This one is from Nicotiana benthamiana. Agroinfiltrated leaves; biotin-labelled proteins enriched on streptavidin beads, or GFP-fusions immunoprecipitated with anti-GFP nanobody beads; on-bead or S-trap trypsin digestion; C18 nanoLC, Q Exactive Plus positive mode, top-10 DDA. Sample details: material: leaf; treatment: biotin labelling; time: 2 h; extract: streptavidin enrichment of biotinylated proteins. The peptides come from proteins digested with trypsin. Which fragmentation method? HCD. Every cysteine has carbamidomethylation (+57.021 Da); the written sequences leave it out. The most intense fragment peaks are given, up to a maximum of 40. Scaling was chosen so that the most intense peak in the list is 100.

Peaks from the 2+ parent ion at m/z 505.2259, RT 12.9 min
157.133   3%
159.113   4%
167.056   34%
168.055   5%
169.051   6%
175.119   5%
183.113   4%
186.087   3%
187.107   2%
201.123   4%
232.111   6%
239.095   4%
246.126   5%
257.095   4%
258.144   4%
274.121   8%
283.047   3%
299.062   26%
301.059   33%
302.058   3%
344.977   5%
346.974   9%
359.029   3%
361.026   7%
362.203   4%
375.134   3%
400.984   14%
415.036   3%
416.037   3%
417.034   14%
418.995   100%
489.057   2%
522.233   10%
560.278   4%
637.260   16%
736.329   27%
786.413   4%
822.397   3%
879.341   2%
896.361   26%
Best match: ICVDCSQK
Reliability: 0.99
Modifications: only the fixed ones
Theoretical neutral mass: 1008.4369 Da
Matched intensity: 24%
Cleavages seen: 5 of 7
Measured neutral mass: 1008.437 Da
Fragment assignments: a2 at 246.126, y2-NH3 at 258.144, b2 at 274.121, y3 at 362.203, internal CVD at 375.134, y4 at 522.233, y5 at 637.260, y6 at 736.329, y7 at 896.361